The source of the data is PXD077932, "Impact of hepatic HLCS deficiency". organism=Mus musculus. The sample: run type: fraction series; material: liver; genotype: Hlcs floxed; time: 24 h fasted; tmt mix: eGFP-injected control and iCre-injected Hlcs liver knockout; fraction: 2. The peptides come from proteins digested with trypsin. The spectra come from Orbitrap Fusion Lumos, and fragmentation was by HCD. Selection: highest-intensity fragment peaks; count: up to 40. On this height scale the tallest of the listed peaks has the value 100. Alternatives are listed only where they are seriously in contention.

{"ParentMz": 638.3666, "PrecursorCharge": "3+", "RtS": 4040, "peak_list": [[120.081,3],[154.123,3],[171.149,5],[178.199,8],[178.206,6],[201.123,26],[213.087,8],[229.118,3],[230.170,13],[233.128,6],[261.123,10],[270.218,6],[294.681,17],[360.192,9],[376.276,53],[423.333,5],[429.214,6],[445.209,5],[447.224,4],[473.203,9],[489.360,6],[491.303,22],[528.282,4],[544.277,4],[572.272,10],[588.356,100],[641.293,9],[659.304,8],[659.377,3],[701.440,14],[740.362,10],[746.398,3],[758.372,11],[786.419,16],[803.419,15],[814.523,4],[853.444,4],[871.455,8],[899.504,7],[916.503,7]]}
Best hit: DLPDPYVSVLLLPDK(tmt) 90%
Modifications: a TMT 6/10/11-plex tag on K15
Theoretical neutral mass: 1912.0760 Da
Mass error: +1.0 ppm
Bonds covered: 6 of 14
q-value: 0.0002
Measured neutral mass: 1912.078 Da
Ion assignments: 201.123 -> a2 | 213.087 -> int PD | 229.118 -> b2 | 230.170 -> intact tag | 233.128 -> int PY-CO | 261.123 -> int PY | 294.681 -> y3^2 | 360.192 -> int PYV | 376.276 -> y1 | 447.224 -> int PYVS | 473.203 -> int PDPY | 491.303 -> y2 | 572.272 -> int PDPYV | 588.356 -> y3 | 659.304 -> int PDPYVS | 659.377 -> int PYVSVL | 701.440 -> y4 | 814.523 -> y5